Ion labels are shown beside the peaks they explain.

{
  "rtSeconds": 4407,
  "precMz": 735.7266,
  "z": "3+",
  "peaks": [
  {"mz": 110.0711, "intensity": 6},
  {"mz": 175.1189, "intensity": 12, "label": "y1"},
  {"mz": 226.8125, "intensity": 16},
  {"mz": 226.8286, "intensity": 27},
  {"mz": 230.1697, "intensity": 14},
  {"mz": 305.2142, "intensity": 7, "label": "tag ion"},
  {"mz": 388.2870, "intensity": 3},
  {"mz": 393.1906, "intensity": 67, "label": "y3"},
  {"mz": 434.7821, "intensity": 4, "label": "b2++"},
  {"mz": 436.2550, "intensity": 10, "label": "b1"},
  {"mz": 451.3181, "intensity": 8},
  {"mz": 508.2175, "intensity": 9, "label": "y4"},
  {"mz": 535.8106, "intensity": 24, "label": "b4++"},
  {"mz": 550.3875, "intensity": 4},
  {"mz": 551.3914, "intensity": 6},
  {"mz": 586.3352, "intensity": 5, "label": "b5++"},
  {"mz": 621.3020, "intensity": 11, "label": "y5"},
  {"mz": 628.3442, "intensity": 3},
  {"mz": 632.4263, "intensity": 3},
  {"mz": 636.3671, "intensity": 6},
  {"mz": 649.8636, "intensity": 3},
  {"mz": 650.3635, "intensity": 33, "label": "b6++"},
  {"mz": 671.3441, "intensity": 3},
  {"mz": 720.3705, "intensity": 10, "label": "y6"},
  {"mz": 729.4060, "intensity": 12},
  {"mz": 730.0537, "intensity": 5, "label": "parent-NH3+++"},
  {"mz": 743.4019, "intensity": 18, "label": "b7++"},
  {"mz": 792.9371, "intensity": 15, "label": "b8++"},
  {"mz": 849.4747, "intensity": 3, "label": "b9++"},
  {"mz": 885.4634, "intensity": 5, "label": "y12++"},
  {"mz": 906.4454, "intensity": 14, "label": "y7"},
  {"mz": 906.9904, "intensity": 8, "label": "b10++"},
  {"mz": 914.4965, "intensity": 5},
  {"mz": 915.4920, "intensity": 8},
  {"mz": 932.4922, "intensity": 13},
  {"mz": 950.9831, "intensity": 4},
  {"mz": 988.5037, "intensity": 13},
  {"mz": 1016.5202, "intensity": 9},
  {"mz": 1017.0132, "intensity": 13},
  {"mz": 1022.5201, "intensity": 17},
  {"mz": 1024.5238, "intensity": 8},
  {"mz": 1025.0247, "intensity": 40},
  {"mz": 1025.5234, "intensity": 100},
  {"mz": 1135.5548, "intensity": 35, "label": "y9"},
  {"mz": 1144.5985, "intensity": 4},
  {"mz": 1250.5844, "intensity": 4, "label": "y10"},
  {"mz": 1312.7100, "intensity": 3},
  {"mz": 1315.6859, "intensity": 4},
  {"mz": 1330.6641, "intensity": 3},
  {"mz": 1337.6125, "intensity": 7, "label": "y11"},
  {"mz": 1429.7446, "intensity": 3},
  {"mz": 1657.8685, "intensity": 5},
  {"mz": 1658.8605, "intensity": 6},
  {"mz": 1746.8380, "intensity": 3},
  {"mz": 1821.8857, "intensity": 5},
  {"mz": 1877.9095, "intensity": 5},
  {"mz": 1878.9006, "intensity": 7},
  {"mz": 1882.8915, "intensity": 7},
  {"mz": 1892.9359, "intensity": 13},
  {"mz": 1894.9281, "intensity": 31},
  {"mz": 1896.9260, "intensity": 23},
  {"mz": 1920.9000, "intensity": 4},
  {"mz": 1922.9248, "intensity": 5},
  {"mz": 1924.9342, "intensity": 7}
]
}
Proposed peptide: (tmtpro)-MK(tmtpro)SDTQWVIDSMR
How sure: 0.99
Modified residues: a TMTpro tag on the N-terminus and a TMTpro tag on K2
Formula: C83[13C]14H159N21[15N]4O28S2
Calculated monoisotopic mass: 2204.1579 Da
Error: +0.0 ppm
Explained intensity: 39%
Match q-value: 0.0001
Precursor neutral mass: 2204.158 Da
Stretches of unproven order: S11-M12

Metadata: Cleaved with trypsin. Instrument: Orbitrap Fusion Lumos.